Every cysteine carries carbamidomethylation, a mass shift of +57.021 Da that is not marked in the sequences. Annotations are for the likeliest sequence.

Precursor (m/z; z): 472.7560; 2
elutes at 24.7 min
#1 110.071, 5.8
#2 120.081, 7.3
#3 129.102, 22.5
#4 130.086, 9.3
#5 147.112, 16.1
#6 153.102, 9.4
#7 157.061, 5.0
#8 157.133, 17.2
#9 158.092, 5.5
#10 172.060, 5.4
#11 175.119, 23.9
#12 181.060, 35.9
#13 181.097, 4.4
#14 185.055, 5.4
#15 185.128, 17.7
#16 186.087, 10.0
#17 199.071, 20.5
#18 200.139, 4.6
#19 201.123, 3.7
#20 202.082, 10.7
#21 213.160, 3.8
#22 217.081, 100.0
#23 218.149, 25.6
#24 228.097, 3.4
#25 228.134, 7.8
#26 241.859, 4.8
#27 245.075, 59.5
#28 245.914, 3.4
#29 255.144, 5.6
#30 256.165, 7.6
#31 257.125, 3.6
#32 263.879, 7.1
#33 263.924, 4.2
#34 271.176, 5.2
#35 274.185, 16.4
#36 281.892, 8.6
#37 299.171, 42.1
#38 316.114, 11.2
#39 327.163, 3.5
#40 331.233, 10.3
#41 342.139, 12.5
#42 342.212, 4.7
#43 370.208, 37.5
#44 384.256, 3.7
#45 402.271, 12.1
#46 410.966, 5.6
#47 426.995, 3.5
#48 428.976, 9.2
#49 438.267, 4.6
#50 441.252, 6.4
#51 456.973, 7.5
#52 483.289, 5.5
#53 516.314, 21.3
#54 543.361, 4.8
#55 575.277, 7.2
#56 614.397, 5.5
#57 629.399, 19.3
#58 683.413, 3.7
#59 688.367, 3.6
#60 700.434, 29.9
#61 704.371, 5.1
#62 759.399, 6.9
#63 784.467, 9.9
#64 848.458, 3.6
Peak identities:
129.102 y(1)-18
130.086 y(1)-17
147.112 y(1)
157.133 internal AL-28
158.092 internal NA-28
185.128 internal AL
186.087 internal NA
200.139 y(2)-18
201.123 y(2)-17
217.081 a(2)
218.149 y(2)
228.134 internal LN
245.075 b(2)
256.165 internal AIA
299.171 internal ALN
316.114 b(3)
331.233 y(3)
370.208 internal ALNA
402.271 y(4)
516.314 y(5)
629.399 y(6)
683.413 y(7)-17
700.434 y(7)
Candidate: DEALNAIAK (99%)
Precursor mass error: -0.0 ppm; Precursor neutral mass: 943.497 Da

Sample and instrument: The peptides result from digestion with trypsin. Instrument: Q Exactive (fragmentation by HCD).